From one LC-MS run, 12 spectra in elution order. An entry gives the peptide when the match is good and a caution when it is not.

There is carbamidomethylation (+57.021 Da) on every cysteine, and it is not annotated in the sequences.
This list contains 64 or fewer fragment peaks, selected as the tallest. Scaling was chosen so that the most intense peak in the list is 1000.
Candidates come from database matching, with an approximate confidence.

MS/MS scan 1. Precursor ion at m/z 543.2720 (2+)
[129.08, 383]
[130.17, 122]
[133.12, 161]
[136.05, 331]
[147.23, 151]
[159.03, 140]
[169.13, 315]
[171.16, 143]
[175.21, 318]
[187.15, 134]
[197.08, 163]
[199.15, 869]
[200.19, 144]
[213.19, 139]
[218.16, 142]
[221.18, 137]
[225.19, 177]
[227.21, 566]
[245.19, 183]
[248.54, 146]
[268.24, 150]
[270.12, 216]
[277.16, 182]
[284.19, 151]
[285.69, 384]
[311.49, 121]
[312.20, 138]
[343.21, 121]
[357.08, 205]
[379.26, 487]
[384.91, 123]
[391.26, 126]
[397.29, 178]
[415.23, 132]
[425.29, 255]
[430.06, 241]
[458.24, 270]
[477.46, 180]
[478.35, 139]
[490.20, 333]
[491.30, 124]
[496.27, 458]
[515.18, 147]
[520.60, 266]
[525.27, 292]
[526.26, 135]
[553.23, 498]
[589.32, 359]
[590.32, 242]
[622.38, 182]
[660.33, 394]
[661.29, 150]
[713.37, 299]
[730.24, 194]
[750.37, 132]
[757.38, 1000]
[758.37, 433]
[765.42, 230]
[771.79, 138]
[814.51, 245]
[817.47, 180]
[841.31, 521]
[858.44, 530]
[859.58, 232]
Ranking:
1. HSSLAGCQII, 99%
Chemical formula: C45H76N14O15S; Mass error: -3.8 ppm; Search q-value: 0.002; Organism: Homo sapiens; Observed mass: 1084.529 Da
Ions assigned: y(2)-H2O = 227.21 | b(8) = 841.31 | b(6) = 553.23 | b(5) = 496.27 | b(7) = 713.37 | b(4) = 425.29 | y(2) = 245.19 | a(4) = 397.29 | b(2) = 225.19 | a(2) = 197.08 | a(3) = 284.19 | b(3) = 312.20

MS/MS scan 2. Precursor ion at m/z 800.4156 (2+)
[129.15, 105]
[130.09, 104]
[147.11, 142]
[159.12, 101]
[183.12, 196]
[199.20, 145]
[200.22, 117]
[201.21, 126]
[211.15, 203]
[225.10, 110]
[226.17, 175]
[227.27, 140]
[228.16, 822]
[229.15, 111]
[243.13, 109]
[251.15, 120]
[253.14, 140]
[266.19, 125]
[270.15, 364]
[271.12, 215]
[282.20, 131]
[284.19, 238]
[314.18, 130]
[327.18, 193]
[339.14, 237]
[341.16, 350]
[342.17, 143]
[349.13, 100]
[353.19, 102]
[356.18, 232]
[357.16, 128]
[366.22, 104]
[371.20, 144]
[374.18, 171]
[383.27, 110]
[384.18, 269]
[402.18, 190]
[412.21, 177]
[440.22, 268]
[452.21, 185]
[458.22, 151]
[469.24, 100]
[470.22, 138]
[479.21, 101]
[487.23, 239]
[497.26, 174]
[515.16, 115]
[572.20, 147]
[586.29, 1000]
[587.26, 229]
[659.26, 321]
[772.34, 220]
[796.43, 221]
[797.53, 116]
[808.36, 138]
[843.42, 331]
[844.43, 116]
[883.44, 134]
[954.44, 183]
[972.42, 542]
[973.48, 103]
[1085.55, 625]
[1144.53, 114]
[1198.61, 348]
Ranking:
1. GGSSLLIEALSNSSHK, 99%
Chemical formula: C67H114N20O25; Mass error: -6.1 ppm; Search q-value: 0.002; Organism: Homo sapiens; Observed mass: 1598.817 Da
Ions assigned: y(10) = 1085.55 | y(9) = 972.42 | y(11) = 1198.61 | y(8) = 843.42 | y(6) = 659.26 | b(5)-H2O = 384.18 | y(4)-H2O = 440.22 | a(6) = 487.23 | y(2) = 284.19 | y(7) = 772.34 | b(5) = 402.18 | y(9)-H2O = 954.44 | b(6)-H2O = 497.26 | a(5) = 374.18 | y(4) = 458.22 | y(5) = 572.20 | y(3) = 371.20 | y(1) = 147.11 | y(2)-H2O = 266.19 | y(8) iso1 = 844.43 | b(6) = 515.16 | y(1)-H2O = 129.15 | y(9) iso1 = 973.48 | y(3)-H2O = 353.19

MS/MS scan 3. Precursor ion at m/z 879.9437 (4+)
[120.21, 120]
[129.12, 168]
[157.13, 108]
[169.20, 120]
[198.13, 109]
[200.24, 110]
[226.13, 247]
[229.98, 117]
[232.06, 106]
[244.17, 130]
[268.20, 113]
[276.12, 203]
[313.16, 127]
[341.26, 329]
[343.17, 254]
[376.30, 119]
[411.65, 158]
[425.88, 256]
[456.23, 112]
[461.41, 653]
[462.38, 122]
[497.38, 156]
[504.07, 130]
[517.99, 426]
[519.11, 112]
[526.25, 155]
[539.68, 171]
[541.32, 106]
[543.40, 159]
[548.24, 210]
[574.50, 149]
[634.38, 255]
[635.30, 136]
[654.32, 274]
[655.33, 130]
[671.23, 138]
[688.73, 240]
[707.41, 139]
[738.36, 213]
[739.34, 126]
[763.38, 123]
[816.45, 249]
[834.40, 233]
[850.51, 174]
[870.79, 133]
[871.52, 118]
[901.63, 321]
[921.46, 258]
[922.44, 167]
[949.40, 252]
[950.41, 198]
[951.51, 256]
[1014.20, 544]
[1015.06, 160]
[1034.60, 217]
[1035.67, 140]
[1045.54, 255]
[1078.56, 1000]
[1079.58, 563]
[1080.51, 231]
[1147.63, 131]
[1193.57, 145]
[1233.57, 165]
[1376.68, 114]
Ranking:
1. KPGYHAPVALLNDIPQSTEQYDPFAEHRPPK with an M+1 precursor, 80%
2. KPGYHAPVALLNDIPQ[Deamidated]STEQYDPFAEHRPPK, 5%
Deamidation and a 13C precursor both add about 1 Da.
Organism: Homo sapiens; Observed mass: 3515.746 Da (M+1 peak)
Ions assigned, taking the likeliest candidate: y(9) = 1078.56 | b(9)²⁺ = 461.41 | y(9) iso1 = 1079.58 | y(17)²⁺ = 1014.20 | b(10)²⁺ = 517.99 | y(3) = 341.26 | b(17)²⁺ or y(15)²⁺ = 901.63 | b(6) = 654.32 | b(9) = 921.46 | b(8)²⁺ = 425.88 | y(5) = 634.38 | y(7)-H2O = 816.45 | b(2) = 226.13 | y(7) = 834.40 | b(10) = 1034.60 | b(8) = 850.51 | y(1)-H2O = 129.12 | b(9) iso1 = 922.44 | y(4) = 497.38 | b(11)²⁺ = 574.50 | y(10) = 1193.57 | b(10) iso1 = 1035.67 | y(5) iso1 = 635.30 | b(11) = 1147.63 | y(2) = 244.17 | b(6) iso1 = 655.33 | y(6) = 763.38 | immonium F = 120.21 | b(7)²⁺ = 376.30 | b(13) = 1376.68 | a(2) = 198.13

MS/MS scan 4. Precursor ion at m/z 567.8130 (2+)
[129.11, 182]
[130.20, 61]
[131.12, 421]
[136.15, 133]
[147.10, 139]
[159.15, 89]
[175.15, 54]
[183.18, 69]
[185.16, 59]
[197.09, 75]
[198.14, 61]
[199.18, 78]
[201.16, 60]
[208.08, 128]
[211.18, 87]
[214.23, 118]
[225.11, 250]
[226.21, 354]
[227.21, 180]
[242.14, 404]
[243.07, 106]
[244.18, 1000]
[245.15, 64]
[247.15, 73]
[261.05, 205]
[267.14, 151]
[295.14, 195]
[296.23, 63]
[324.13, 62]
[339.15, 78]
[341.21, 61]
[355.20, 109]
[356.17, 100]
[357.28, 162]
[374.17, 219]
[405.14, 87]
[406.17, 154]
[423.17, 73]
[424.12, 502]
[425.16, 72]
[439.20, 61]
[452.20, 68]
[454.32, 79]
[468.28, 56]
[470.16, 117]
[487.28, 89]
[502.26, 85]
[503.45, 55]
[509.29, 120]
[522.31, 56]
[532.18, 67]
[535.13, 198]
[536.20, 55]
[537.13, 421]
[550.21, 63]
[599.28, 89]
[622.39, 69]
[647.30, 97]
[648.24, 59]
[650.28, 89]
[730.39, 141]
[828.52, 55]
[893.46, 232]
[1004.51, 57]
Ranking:
1. LQYMELIPK, 99%
Chemical formula: C53H87N11O14S; Mass error: -3.5 ppm; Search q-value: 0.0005; Organism: Homo sapiens; Observed mass: 1133.611 Da
Ions assigned: y(2) = 244.18 | b(2) = 242.14 | y(2)-H2O = 226.21 | b(2)-NH3 = 225.11 | y(7) = 893.46 | y(1)-H2O = 129.11 | y(3) = 357.28 | y(6) = 730.39 | y(1) = 147.10 | immonium Y = 136.15 | a(2) = 214.23 | b(5)-H2O = 647.30 | y(5) = 599.28 | b(3) = 405.14 | y(8)-H2O²⁺ = 502.26 | y(3)-H2O = 339.15 | y(8)-NH3 = 1004.51 | b(4) = 536.20

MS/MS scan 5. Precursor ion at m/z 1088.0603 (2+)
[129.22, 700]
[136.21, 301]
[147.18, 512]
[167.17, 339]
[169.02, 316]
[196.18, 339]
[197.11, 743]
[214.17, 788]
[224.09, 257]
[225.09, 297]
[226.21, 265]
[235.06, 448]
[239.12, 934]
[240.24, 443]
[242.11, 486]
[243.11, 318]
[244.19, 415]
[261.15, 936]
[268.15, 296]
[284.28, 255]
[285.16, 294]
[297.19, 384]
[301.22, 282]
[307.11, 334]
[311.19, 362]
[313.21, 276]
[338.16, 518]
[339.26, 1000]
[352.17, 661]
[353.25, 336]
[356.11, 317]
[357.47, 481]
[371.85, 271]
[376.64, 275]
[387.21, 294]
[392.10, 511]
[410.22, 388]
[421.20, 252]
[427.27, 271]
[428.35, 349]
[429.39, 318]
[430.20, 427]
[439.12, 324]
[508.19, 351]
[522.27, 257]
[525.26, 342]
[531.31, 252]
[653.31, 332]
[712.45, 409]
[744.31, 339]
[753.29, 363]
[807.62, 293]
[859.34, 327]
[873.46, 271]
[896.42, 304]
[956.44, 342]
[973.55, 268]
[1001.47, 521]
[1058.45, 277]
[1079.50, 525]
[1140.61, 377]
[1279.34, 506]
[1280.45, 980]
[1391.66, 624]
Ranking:
1. QLNADEISLRPAQSFLMNK, 99%
Chemical formula: C94H155N27O30S; Mass error: -4.3 ppm; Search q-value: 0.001; Organism: Homo sapiens; Observed mass: 2174.106 Da
Ions assigned: y(2) = 261.15 | a(2) = 214.17 | y(12) = 1391.66 | b(3)-H2O = 338.16 | y(1) = 147.18 | y(3) = 392.10 | b(2) = 242.11 | b(4)-NH3 = 410.22 | b(10) = 1140.61 | b(6)-H2O or y(11)²⁺ = 653.31 | b(3) = 356.11 | b(2)-NH3 = 225.09 | b(4) = 427.27 | b(2)-H2O = 224.09

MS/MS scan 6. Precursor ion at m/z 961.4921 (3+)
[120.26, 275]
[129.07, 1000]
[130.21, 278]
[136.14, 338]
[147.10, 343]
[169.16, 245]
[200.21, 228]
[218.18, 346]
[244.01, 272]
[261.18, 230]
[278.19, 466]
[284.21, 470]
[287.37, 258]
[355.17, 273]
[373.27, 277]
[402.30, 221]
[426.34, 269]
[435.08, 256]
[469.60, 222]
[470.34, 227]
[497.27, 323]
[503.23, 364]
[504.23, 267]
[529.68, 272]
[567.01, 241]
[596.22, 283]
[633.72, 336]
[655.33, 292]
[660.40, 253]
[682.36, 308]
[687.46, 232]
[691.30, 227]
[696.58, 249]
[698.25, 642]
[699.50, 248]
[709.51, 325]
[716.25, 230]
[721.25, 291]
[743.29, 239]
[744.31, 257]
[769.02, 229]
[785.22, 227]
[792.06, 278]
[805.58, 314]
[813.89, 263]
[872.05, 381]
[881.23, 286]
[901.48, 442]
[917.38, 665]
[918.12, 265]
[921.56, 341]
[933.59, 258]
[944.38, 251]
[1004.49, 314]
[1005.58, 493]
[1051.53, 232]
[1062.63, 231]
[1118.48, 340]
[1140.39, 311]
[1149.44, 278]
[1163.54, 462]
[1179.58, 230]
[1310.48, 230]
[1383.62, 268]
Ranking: not identified
Observed mass: 2881.454 Da

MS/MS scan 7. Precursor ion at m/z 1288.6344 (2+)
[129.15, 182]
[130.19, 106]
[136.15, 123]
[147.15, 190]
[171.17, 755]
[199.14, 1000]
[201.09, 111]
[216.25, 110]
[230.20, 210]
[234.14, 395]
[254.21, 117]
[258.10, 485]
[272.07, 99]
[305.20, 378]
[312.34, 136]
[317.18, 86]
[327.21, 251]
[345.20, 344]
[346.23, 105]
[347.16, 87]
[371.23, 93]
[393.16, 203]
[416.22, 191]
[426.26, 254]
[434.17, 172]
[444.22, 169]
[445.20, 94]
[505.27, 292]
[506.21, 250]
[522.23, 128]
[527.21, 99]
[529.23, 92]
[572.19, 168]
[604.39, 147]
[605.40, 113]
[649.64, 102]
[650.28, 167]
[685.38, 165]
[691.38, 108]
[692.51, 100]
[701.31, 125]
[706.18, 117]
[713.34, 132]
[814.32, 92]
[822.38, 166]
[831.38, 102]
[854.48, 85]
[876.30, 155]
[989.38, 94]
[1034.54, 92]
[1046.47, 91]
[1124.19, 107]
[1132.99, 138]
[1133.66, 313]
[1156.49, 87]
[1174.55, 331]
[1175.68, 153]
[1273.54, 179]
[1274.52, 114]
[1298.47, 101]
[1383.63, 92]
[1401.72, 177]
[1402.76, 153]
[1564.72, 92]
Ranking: none found
Observed mass: 2575.254 Da

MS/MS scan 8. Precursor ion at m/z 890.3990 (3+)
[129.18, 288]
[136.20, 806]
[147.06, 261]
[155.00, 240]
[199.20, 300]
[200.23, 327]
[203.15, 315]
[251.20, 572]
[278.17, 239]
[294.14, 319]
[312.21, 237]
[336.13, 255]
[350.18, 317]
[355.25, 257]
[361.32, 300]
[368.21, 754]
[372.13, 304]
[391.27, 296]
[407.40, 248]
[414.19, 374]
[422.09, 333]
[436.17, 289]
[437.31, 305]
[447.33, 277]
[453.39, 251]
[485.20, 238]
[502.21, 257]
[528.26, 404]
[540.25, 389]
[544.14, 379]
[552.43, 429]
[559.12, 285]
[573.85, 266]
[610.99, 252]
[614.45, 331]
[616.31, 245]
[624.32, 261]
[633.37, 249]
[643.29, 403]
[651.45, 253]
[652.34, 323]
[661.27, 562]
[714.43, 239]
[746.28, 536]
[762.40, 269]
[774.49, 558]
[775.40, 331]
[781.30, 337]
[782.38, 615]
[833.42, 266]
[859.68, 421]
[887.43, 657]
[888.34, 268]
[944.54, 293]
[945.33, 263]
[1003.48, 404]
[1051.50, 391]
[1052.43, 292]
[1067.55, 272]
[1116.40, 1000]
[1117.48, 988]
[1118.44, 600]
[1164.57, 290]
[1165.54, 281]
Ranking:
1. MVHN[Deamidated]GIEYGDM[Oxidation]QLICEAYHLMK, 99%
Chemical formula: C115H177N29O36S4; Mass error: -1.6 ppm; Organism: Homo sapiens; Observed mass: 2668.175 Da
Ions assigned: immonium Y = 136.20 | b(3) = 368.21 | b(7) = 782.38 | y(4) = 528.26 | y(8) = 1051.50 | b(5) = 540.25 | b(3)-H2O = 350.18 | a(2) = 203.15 | y(3) = 391.27 | y(15)²⁺ = 944.54 | y(8) iso1 = 1052.43 | y(9) = 1164.57 | y(1)-H2O = 129.18 | y(6) = 762.40 | y(1) = 147.06 | b(9)²⁺ = 502.21 | y(2) = 278.17

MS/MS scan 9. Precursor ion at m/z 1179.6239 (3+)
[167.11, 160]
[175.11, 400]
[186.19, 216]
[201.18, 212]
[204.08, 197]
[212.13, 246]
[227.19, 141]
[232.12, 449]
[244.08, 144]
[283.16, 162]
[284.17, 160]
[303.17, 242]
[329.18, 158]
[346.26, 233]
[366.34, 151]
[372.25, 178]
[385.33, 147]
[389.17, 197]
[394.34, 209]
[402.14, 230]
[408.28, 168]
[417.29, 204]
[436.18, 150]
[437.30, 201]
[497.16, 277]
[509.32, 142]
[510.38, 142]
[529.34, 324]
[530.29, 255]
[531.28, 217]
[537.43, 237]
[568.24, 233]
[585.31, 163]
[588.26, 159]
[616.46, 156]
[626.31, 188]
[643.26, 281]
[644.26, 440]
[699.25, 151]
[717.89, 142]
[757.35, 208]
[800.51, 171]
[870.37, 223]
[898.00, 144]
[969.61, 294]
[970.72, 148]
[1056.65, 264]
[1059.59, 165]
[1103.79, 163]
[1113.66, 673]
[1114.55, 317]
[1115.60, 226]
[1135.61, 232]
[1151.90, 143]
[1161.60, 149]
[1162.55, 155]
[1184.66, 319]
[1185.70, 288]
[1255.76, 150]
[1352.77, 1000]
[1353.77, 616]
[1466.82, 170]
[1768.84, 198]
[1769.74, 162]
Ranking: not identified
Observed mass: 3535.850 Da

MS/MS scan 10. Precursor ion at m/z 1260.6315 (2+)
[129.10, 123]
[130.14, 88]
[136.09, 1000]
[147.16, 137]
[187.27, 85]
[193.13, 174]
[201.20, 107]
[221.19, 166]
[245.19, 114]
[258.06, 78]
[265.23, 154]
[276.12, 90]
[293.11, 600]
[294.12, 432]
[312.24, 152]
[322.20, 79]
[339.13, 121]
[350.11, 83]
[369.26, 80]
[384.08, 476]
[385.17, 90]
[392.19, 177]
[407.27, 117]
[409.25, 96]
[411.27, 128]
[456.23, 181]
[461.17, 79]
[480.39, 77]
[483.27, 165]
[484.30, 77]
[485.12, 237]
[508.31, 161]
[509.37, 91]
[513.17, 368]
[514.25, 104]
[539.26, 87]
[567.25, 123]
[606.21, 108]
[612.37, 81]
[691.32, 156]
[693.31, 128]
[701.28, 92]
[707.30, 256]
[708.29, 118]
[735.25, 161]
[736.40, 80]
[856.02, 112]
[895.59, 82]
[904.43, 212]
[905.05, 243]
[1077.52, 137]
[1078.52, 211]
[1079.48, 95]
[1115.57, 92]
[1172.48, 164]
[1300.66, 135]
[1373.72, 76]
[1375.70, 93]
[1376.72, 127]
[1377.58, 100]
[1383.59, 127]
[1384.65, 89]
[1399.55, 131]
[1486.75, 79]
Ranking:
1. GYYEVTPPTLVQTQVEGGATLFK, carrying a sodium ion in place of a proton (+21.982 Da) at an undetermined site, 90%
Organism: Homo sapiens; Observed mass: 2519.248 Da
Ions assigned: immonium Y = 136.09 | b(3) = 384.08 | b(4) = 513.17 | a(4) = 485.12 | y(17)²⁺ = 904.43 | a(2) = 193.13 | b(2) = 221.19 | y(11) = 1172.48 | y(4) = 508.31 | y(1) = 147.16 | y(12) = 1300.66 | y(13) = 1399.55 | y(7) = 693.31 | y(1)-H2O = 129.10 | y(3) = 407.27 | y(16)²⁺ = 856.02 | b(4) iso1 = 514.25 | y(2)-H2O = 276.12 | b(3) iso1 = 385.17 | b(5) = 612.37

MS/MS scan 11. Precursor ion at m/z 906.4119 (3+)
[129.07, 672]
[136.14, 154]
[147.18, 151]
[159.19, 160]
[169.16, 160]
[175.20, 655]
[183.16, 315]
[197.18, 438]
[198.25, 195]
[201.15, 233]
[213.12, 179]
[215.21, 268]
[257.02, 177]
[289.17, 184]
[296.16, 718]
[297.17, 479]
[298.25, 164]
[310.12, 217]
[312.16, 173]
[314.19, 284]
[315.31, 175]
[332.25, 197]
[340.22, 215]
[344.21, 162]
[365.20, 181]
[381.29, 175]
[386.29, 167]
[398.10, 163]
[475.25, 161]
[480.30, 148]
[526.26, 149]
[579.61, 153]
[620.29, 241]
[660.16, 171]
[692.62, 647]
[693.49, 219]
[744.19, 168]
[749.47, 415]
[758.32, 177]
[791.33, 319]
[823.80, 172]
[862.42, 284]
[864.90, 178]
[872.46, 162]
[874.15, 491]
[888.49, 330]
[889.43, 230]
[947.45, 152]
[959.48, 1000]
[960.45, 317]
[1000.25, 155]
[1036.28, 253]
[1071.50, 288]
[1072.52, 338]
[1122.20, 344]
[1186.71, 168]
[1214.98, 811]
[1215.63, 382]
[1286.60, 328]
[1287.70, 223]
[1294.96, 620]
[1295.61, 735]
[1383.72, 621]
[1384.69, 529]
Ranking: no confident match
Observed mass: 2716.214 Da

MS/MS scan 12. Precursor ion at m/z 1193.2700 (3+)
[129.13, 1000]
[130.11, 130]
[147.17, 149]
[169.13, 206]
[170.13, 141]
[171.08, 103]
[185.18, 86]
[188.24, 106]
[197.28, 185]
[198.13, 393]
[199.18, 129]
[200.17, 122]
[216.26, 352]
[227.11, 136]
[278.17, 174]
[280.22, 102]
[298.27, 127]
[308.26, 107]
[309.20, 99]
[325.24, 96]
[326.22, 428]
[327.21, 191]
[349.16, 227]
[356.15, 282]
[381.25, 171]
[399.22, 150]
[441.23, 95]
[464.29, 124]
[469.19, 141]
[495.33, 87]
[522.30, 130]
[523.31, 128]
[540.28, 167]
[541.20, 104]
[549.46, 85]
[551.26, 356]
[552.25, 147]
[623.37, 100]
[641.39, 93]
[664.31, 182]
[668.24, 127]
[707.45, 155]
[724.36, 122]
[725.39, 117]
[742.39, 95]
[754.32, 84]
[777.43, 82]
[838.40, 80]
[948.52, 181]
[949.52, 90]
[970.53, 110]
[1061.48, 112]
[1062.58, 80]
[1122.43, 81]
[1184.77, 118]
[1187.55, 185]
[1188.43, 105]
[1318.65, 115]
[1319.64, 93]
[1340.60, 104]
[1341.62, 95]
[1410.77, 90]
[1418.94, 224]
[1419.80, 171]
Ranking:
1. QSKPVTTPEEIAQVATISANGDKEIGNIISDAMK and a sodium ion in place of a proton (+21.982 Da), position not fixed by the fragments, 90%
Organism: Homo sapiens; Observed mass: 3576.788 Da
Ions assigned: y(1)-H2O = 129.13 | b(3)-H2O = 326.22 | b(2)-H2O = 198.13 | y(5) = 551.26 | b(2) = 216.26 | y(3) = 349.16 | y(27)²⁺ = 1418.94 | precursor-H2O³⁺ = 1187.55 | y(6) = 664.31 | y(9) = 948.52 | y(2) = 278.17 | b(5) = 540.28 | y(1) = 147.17 | y(5) iso1 = 552.25 | b(5)-H2O = 522.30 | y(4) = 464.29 | y(23)²⁺ = 1184.77 | y(12) = 1318.65 | y(10) = 1061.48 | b(6)-H2O = 623.37 | b(4) = 441.23 | b(7) = 742.39 | b(6) = 641.39 | y(12) iso1 = 1319.64 | b(10)²⁺ = 549.46 | y(7) = 777.43 | y(10) iso1 = 1062.58

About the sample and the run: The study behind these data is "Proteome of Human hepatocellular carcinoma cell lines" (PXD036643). The sample derives from Homo sapiens. The sample: run type: fraction series; strain: HCCLM3; material: cultured cells; health: hepatocellular carcinoma; medium: DMEM with 10% fetal bovine serum; extract: whole-cell lysate tryptic peptides, high-pH reversed-phase fractionated; fraction: 6. Enzyme used for proteolysis: trypsin. Mass spectrometer: Q Exactive HF. Fragmentation method: HCD. Fragment tolerance: 0.5 m/z.